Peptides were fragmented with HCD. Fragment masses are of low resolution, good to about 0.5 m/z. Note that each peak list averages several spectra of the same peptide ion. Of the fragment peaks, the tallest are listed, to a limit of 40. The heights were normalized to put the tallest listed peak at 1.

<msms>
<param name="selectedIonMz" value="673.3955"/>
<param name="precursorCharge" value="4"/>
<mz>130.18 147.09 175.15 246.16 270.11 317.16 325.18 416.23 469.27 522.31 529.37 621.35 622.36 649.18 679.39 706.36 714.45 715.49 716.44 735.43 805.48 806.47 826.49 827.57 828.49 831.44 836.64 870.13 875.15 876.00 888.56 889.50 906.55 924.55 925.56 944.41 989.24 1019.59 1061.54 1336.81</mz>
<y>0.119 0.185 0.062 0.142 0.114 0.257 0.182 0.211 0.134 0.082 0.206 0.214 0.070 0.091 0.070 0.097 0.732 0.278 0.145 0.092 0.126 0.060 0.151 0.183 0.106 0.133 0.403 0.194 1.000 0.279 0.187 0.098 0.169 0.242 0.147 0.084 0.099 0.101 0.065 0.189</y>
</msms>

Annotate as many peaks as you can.
mz,ion
147.09,y1 +K
246.16,y2 +V
317.16,y3 +A
416.23,y4 +V
529.37,y5 +L
714.45,y7 +NA
827.57,y8 +I
924.55,y9 +P
1336.81,y13
836.64,y16 2+ +PTH
270.11,b3 +VGL
621.35,b6 +LHT
805.48,b8 +LA
906.55,b9 +T
1019.59,b10 +L
989.24,b19 2+
888.56,b9-H2O
875.15,b17-H2O 2+
622.36,b6 isotope
715.49,y7 isotope
806.47,b8 isotope
828.49,y8 isotope
889.50,b9-H2O isotope
925.56,y9 isotope

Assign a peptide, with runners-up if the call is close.
VGLLHTLATLPTHPESVPINALVAVK (prob. 99%)